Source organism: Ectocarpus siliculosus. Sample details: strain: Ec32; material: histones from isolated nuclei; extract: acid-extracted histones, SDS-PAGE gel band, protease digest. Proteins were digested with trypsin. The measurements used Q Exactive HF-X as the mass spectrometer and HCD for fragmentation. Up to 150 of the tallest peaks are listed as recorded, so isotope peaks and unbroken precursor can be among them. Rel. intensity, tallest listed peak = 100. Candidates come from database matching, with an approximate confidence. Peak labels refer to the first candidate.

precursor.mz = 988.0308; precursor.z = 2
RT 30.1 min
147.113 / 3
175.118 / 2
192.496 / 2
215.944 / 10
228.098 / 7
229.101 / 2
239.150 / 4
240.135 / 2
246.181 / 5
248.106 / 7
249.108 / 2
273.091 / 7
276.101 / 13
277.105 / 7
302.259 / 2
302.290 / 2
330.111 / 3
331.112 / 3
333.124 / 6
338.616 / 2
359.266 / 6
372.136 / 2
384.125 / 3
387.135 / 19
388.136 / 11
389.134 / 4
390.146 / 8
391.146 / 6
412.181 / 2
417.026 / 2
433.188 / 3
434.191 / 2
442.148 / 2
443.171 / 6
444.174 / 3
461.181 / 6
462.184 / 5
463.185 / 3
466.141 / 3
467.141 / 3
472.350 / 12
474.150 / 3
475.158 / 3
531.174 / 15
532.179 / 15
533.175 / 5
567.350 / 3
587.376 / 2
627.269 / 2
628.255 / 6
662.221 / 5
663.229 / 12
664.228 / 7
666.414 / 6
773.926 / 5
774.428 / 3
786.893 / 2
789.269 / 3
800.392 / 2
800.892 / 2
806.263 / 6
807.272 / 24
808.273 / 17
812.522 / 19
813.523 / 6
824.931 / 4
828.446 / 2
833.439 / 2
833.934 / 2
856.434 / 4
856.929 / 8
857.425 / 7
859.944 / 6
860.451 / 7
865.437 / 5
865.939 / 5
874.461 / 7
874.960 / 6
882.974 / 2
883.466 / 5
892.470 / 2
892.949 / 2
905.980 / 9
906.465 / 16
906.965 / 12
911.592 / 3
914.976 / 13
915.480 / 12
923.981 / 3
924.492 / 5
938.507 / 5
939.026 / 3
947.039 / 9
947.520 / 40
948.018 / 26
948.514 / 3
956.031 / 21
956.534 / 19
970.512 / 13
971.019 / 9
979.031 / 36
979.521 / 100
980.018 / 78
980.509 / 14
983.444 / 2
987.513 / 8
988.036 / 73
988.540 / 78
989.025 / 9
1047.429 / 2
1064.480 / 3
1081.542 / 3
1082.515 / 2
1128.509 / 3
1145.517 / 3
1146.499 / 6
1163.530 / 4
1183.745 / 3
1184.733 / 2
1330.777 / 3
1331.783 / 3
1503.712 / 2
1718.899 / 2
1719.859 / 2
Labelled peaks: y(1) at 147.113 | b(2)-H2O at 239.150 | b(2)-NH3 at 240.135 | y(2) at 246.181 | y(3) at 359.266 | b(4)-NH3 at 412.181 | y(4) at 472.350 | int PKDIL at 567.350 | y(5) at 587.376 | b(6)-H2O at 627.269 | b(6)-NH3 at 628.255 | int PKDILV at 666.414 | y(14)(2+) at 773.926 | y(14)(2+) iso1 at 774.428 | b(15)-NH3(2+) at 800.392 | b(15)-NH3(2+) iso1 at 800.892 | y(7) at 812.522 | y(7) iso1 at 813.523 | b(16)-H2O(2+) at 856.434 | b(16)-NH3(2+) at 856.929 | b(16)-NH3(2+) iso1 at 857.425 | y(16)(2+) at 859.944 | y(16)(2+) iso1 at 860.451 | b(16)(2+) at 865.437 | b(16)(2+) iso1 at 865.939 | b(17)-H2O(2+) at 905.980 | b(17)-NH3(2+) at 906.465 | b(17)-NH3(2+) iso1 at 906.965 | y(8) at 911.592 | b(17)(2+) at 914.976 | b(17)(2+) iso1 at 915.480 | p-CH4SO(2+) at 956.031 | p-CH4SO(2+) iso1 at 956.534 | p-H2O(2+) at 979.031 | p-NH3(2+) at 979.521 | p-NH3(2+) iso1 at 980.018 | p(2+) at 988.036 | p(2+) iso1 at 988.540 | b(10)-NH3 at 1047.429 | b(11)-H2O at 1145.517 | b(11)-NH3 at 1146.499 | b(11) at 1163.530 | y(11) at 1183.745 | y(12) at 1330.777 | y(12) iso1 at 1331.783 | b(14) at 1503.712 | y(16) at 1718.899
Candidate: QKGDTDM[+15.9949]GSKVPKDILVK (99%)
Calculated mass: 1974.0456 Da
Matched intensity: 57%
Bond coverage: 11 of 17
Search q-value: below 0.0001
Protein: Manganese stabilising protein (PsbO, D8LG03)
Location: 300-317
Organism: Ectocarpus siliculosus